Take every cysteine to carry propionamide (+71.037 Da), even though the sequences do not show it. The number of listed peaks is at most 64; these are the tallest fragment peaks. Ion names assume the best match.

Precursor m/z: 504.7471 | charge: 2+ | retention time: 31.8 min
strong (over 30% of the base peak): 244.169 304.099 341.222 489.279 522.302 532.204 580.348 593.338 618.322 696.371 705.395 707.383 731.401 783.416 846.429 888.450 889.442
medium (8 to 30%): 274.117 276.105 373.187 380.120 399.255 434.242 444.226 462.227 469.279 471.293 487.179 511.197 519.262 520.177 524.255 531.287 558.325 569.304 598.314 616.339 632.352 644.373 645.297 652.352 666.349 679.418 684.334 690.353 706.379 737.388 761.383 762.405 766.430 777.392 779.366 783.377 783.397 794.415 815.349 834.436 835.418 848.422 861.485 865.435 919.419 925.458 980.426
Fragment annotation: 244.169 y2, 471.293 y5, 558.325 y6, 705.395 y7, 834.436 y8, 304.099 b2, 276.105 a2
What it could be:
* CEFSGGIPK: 99%
Formula: C44H69N11O14S
Error: +5.0 ppm
Explained intensity: 17%
Cleavages seen: 5 of 8
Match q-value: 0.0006
Protein's organism: Homo sapiens
Measured neutral mass: 1007.480 Da
Order not fixed by the main ion series: G5-I7, P8-K9

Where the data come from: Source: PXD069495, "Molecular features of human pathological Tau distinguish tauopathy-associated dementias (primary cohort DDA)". Taxon: Homo sapiens. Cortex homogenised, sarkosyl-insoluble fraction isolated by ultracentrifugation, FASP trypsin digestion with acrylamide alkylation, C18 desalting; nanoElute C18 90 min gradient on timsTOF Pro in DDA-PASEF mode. The sample: material: cerebral cortex; clinical group: chronic traumatic encephalopathy; extract: sarkosyl-insoluble fraction. The digesting enzyme was trypsin. What were the spectra measured on? timsTOF Pro.